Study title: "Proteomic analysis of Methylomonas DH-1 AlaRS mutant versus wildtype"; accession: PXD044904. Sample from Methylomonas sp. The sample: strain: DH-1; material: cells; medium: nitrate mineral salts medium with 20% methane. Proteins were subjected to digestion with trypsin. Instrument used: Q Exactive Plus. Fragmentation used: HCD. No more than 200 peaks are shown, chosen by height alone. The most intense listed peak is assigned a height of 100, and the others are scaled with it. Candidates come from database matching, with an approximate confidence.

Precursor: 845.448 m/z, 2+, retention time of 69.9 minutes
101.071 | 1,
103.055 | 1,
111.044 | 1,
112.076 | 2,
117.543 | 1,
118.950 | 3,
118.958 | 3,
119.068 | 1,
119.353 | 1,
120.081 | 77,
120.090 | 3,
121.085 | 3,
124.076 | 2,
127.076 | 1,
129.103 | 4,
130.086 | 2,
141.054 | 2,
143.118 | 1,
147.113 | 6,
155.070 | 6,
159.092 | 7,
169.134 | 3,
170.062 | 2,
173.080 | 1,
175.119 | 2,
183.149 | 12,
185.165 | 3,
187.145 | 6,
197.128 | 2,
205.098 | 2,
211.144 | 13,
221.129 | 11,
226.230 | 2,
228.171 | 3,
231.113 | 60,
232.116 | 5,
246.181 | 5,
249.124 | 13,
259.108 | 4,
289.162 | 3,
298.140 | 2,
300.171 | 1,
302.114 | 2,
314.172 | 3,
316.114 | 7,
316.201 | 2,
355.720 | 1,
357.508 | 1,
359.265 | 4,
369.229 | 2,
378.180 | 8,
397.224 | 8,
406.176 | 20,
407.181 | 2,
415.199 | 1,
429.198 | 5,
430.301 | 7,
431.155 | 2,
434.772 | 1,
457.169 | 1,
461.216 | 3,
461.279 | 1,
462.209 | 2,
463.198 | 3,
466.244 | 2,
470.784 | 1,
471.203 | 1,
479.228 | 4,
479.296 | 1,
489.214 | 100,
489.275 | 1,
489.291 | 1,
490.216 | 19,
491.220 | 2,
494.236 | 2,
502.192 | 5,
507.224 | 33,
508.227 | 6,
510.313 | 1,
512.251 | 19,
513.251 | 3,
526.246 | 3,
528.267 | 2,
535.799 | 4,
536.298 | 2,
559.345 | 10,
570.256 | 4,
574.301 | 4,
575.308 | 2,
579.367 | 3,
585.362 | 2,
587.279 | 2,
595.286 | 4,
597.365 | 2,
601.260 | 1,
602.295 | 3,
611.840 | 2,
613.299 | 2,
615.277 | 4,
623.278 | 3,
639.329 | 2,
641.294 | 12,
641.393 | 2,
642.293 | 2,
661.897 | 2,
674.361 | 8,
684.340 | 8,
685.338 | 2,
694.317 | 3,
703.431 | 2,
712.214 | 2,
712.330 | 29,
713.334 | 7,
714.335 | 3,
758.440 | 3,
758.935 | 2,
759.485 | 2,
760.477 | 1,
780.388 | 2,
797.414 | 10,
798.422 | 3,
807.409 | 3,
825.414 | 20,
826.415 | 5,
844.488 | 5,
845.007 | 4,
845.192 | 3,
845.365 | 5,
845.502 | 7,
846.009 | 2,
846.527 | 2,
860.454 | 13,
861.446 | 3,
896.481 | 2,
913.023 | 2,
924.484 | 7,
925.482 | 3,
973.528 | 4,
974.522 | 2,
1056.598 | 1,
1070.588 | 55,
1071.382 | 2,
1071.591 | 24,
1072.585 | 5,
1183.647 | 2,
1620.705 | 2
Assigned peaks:
mz,ion
147.113,y1 +K
246.181,y2 +V
359.265,y3 +L
430.301,y4 +A
559.345,y5 +E
860.454,y7 +WD
973.528,y8 +L
1070.588,y9 +P
535.799,y9^2
259.108,b2 +(-17.03)-QF
406.176,b3 +F
507.224,b4 +T
129.103,y1-H2O
130.086,y1-NH3
228.171,y2-H2O
489.214,b4-H2O
602.295,b5-H2O
231.113,a2
378.180,a3
479.228,a4
183.149,internal-IP-CO
211.144,internal-IP
221.129,internal-FT-CO
249.124,internal-FT
300.171,internal-LW
302.114,internal-WD
314.172,internal-EAL
316.114,internal-DEA
397.224,internal-PLW
415.199,internal-LWD
429.198,internal-DEAL
431.155,internal-WDE
502.192,internal-WDEA
512.251,internal-PLWD
641.294,internal-PLWDE
712.330,internal-PLWDEA
101.071,Imm-Q
120.081,Imm-F
159.092,Imm-W
121.085,Imm-F iso1
232.116,a2 iso1
407.181,b3 iso1
490.216,b4-H2O iso1
491.220,b4-H2O iso2
508.227,b4 iso1
513.251,internal-PLWD iso1
536.298,y9^2 iso1
642.293,internal-PLWDE iso1
713.334,internal-PLWDEA iso1
714.335,internal-PLWDEA iso2
974.522,y8 iso1
1071.591,y9 iso1
1072.585,y9 iso2
Peptide call: (-17.03)-QFFTIPLWDEALVK, 99%
Chemical formula: C84H120N16O21; Calculated monoisotopic mass: 1688.8814 Da; Bond coverage: 11 of 13; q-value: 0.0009